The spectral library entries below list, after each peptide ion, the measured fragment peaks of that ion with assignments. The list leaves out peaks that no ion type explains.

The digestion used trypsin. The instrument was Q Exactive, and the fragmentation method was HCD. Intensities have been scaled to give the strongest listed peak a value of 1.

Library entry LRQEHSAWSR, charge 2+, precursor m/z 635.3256
<peaks>
157.108 | 0.081 <y1-H2O>
158.093 | 0.199 <y1-NH3>
159.092 | 0.595 <immonium W>
175.119 | 1.000 <y1>
245.124 | 0.226 <y2-NH3>
253.166 | 0.983 <b2-NH3>
262.151 | 0.165 <y2>
270.192 | 0.342 <b2>
332.678 | 0.105 <b5^2>
367.191 | 0.236 <b6-H2O^2>
372.183 | 0.143 <y6^2>
376.196 | 0.438 <b6^2>
381.225 | 0.132 <b3-NH3>
398.252 | 0.093 <b3>
402.708 | 0.329 <b7-H2O^2>
411.715 | 0.326 <b7^2>
431.204 | 0.166 <y3-NH3>
448.226 | 0.126 <y3>
491.728 | 0.182 <y8-H2O^2>
492.220 | 0.187 <y8-NH3^2>
499.300 | 0.214 <a4>
504.754 | 0.130 <b8^2>
519.267 | 0.251 <y4>
527.294 | 0.393 <b4>
548.268 | 0.123 <b9^2>
570.271 | 0.539 <y9-NH3^2>
578.785 | 0.139 <y9^2>
606.300 | 0.586 <y5>
626.320 | 0.699 <p-H2O^2>
626.814 | 0.989 <p-NH3^2>
664.351 | 0.220 <b5>
734.359 | 0.114 <b6-NH3>
743.358 | 0.975 <y6>
751.384 | 0.119 <b6>
794.424 | 0.306 <a7>
805.394 | 0.110 <b7-NH3>
822.421 | 0.455 <b7>
854.390 | 0.145 <y7-H2O>
872.402 | 0.399 <y7>
980.503 | 0.214 <a8>
982.450 | 0.138 <y8-H2O>
983.424 | 0.165 <y8-NH3>
1000.459 | 0.759 <y8>
1008.495 | 0.160 <b8>
1067.542 | 0.185 <a9>
1095.536 | 0.090 <b9>
1139.532 | 0.086 <y9-NH3>
</peaks>
Confidence: near certain